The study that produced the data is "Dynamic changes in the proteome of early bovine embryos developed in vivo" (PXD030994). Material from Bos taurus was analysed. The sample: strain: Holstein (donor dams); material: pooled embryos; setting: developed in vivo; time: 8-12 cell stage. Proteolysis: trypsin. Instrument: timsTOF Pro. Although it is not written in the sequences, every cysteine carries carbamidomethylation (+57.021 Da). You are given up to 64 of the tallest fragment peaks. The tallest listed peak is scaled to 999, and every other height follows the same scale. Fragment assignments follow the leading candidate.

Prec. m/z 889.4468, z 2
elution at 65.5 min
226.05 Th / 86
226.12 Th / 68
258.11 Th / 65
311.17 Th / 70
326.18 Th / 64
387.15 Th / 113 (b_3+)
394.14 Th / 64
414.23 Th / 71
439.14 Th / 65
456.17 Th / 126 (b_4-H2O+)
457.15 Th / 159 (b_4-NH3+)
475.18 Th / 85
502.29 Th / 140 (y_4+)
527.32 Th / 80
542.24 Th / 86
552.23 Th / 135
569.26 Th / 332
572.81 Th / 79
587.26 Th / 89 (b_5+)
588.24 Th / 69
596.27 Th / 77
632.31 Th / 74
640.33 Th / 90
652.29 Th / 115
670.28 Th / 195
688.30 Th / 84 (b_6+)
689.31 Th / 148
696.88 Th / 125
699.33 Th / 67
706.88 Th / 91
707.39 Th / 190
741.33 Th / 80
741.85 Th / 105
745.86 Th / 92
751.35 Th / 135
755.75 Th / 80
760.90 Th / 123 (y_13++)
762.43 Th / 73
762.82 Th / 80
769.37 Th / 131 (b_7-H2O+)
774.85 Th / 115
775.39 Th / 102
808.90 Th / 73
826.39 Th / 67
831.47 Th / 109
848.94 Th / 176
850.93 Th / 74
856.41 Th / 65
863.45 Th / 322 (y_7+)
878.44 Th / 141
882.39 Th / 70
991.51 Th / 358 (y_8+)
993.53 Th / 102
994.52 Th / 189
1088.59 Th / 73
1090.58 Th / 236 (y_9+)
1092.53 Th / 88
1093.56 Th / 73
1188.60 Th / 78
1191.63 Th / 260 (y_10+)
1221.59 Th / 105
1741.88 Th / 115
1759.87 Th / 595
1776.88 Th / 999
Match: QEESITVQTM(+15.99)IDVLR (prob. 99%)
Molecular formula: C74H128N20O28S | Calculated mass: 1776.8928 Da | Explained intensity: 24% | From protein: Secernin-1 (SCRN1, P83939) | Position in protein: 245-259 | Species: Bos taurus | Neutral mass: 1776.879 Da